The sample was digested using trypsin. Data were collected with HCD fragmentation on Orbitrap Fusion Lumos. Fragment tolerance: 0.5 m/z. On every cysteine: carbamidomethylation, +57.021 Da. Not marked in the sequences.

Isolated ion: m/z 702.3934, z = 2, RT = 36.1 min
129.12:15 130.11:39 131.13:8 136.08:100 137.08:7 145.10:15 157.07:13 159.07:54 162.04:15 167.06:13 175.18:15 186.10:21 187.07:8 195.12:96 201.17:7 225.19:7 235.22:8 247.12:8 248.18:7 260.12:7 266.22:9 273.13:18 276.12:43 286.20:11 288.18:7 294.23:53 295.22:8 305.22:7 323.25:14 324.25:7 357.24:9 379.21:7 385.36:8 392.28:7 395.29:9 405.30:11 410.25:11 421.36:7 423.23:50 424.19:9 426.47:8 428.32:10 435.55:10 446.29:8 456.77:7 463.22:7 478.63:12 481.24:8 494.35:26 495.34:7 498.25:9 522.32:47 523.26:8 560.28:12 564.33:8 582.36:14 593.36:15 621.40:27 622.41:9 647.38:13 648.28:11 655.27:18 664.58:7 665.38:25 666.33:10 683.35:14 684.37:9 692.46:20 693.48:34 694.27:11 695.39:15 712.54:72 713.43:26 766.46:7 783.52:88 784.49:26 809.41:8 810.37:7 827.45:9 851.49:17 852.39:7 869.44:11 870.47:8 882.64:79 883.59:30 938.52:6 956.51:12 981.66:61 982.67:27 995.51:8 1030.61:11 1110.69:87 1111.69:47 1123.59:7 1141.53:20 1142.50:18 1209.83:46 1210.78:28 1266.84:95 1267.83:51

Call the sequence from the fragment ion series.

Precursor record: m/z 702.3934 | charge 2+ | neutral mass 1402.772 Da.

y ions, from the C-terminus, starting at water plus a proton (19.018):
y1 175.18: +156.16 = R
y? 712.54: +537.36 = an unread stretch
y? 783.52: +70.98 = A
y? 882.64: +99.12 = V
y? 981.66: +99.02 = V
y? 1110.69: +129.03 = E
y? 1209.83: +99.14 = V
y? 1266.84: +57.01 = G
Gap between the last y ion and the whole peptide (MH+): 136.94 = H

For the b series, read from the N-terminus and start from a proton (1.007):
b2 195.12: +194.11 = a gap, perhaps G + H, or P + P
b3 294.23: +99.11 = V
b4 423.23: +129.00 = E
b5 522.32: +99.09 = V
b6 621.40: +99.08 = V
b7 692.46: +71.06 = A
b? 1030.61: +338.15 = an unread stretch
Whole peptide (MH+, less water) minus the last b ion: 355.16 = an unread stretch

Given the precursor mass, the b ion at 1030.61 and the y ion at 175.18 break bonds that are 199.00 apart: a gap, perhaps A + K/Q

From these steps alone: HGVEVVA(338.15 Da)(199.00 Da)R.

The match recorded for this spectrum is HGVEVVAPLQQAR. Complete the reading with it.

PLQ accounts for the 338.15 gap (calc. 338.195).
QA accounts for the 199.00 gap (calc. 199.096).
Whole peptide: calculated 1402.768 Da, measured 1402.772.

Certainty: almost certain, 99%
Labelled peaks: 175.18 -> y1; 712.54 -> y6; 783.52 -> y7; 392.28 -> y7^2; 882.64 -> y8; 981.66 -> y9; 1110.69 -> y10; 1209.83 -> y11; 1266.84 -> y12; 195.12 -> b2; 294.23 -> b3; 423.23 -> b4; 522.32 -> b5; 621.40 -> b6; 692.46 -> b7; 1030.61 -> b10; 766.46 -> y7-NH3; 276.12 -> b3-H2O; 405.30 -> b4-H2O; 266.22 -> a3; 395.29 -> a4; 494.35 -> a5; 593.36 -> a6; 693.48 -> precursor-H2O^2; 424.19 -> b4 isotope; 523.26 -> b5 isotope; 622.41 -> b6 isotope; 713.43 -> y6 isotope; 784.49 -> y7 isotope; 883.59 -> y8 isotope; 982.67 -> y9 isotope; 1111.69 -> y10 isotope; 1210.78 -> y11 isotope; 1267.83 -> y12 isotope